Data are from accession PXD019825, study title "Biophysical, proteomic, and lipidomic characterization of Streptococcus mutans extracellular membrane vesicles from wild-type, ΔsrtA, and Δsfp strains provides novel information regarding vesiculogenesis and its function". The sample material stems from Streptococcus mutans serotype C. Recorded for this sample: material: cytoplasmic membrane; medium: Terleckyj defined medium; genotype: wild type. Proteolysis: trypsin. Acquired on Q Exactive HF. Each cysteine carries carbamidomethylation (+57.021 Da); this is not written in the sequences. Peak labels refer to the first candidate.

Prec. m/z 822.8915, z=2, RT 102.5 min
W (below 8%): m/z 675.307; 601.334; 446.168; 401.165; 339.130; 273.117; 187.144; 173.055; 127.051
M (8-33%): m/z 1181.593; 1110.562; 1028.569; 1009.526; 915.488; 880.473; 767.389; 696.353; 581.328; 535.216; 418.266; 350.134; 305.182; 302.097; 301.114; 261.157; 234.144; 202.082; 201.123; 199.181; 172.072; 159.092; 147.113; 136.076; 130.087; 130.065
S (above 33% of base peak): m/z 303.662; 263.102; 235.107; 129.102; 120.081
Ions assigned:
- 147.113: y1
- 234.144: y2
- 305.182: y3
- 418.266: y4
- 581.328: y5
- 696.353: y6
- 767.389: y7
- 880.473: y8
- 1009.526: y9
- 1110.562: y10
- 1181.593: y11
- 263.102: b2
- 350.134: b3
- 535.216: b5
- 129.102: y1-H2O
- 130.087: y1-NH3
- 446.168: b4-H2O
- 235.107: a2
- 202.082: SN internal
- 273.117: SNA internal
- 120.081: Imm-F
- 136.076: Imm-Y
Peptide matches:
1. DFSNATELADYLASK | 0.99
PTMs: none | Formula: C72H109N17O27 | Matched intensity: 70% | Backbone bonds with an ion: 13 of 14 | Source protein: Argininosuccinate lyase (argH, Q8DVX5) | Residues: 367-381 | Species: Streptococcus mutans | Measured neutral mass: 1643.768 Da | Stretches of unproven order: D1-F2